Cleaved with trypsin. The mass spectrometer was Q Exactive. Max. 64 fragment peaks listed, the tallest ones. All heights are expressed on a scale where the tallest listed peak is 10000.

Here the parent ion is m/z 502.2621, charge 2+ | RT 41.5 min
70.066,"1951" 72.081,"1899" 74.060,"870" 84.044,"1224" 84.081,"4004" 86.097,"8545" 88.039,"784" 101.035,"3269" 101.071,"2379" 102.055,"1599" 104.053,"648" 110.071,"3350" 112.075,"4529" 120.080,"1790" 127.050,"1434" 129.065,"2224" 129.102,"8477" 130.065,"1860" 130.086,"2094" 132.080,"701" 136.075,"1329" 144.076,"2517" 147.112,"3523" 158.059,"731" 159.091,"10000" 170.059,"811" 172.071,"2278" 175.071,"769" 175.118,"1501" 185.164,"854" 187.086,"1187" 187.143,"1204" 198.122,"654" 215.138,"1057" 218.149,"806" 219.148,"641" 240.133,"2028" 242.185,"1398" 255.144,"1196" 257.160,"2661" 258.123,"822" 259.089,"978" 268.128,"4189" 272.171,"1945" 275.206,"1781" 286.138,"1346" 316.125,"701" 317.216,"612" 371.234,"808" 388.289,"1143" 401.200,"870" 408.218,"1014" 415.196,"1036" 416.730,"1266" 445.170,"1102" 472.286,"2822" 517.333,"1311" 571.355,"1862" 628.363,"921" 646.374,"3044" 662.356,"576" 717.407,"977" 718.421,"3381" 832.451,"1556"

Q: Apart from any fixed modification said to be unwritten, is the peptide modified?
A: Yes. What should be reported: carbamylation on the N-terminus.

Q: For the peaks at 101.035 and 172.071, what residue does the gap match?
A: With a residue mass of 71.037, alanine (A) matches the gap of 71.036.

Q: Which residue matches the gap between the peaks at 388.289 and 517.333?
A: gap=129.044; residue=glutamate (E); residue mass=129.043

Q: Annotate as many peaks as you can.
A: 147.112: y1; 275.206: y2; 388.289: y3; 517.333: y4; 646.374: y5; 832.451: y6; 416.730: y6^2; 101.035: b1; 172.071: b2; 129.102: y1-H2O; 130.086: y1-NH3; 628.363: y5-H2O; 408.218: y6-NH3^2; 144.076: a2; 445.170: internal-WEE; 84.044: immonium E-H2O; 84.081: immonium K-NH3; 86.097: immonium L/I; 102.055: immonium E; 159.091: immonium W

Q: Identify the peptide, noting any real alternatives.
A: (carb)-GAWEELKK (high, 85%); or other (very low, 15%)

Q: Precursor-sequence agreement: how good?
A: -3.8 ppm, based on a calculated m/z of 502.2640.